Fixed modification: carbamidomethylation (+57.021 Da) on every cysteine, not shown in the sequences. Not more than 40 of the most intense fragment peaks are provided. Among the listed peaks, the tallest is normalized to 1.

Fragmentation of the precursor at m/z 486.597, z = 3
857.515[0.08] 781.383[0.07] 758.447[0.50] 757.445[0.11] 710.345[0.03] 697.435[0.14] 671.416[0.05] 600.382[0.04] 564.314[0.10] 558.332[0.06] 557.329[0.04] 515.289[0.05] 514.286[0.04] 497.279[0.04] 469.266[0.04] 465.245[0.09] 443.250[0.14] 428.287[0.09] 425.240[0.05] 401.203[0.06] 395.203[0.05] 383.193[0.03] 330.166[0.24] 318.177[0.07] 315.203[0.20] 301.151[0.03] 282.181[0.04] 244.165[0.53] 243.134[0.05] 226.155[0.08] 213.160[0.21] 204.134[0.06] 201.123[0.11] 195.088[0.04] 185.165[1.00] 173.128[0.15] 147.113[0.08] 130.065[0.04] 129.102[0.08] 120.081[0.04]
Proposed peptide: SLGHISDAIVFNGK
ID confidence: 0.99
Molecular formula: C65H104N18O20
Bond coverage: 9 of 13
Measured neutral mass: 1456.769 Da
Stretches of unproven order: S1-L2, G3-H4, I5-D7
Interpreted peaks:
- 173.128: a2
- 201.123: b2
- 564.314: y5
- 465.245: y4
- 129.102: y1-H2O
- 147.113: y1
- 318.177: y3
- 781.383: b8
- 204.134: y2
- 395.203: b4
- 120.081: imm(F)
- 710.345: b7
- 301.151: y3-NH3

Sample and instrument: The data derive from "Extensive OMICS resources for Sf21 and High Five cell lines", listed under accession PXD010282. The study's record names Spodoptera frugiperda and Trichoplusia ni. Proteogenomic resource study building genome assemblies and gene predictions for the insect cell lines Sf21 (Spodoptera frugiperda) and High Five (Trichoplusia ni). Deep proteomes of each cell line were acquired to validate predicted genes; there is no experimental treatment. Conditions of this sample: strain: Sf21; material: cells; extract: tryptic peptides, high pH reversed-phase prefractionated; method: MaxQuant Andromeda peak list, HCD FTMS. Proteins were subjected to digestion with trypsin. Processing: isotope clusters collapsed and converted to charge 1; other peaks left as measured.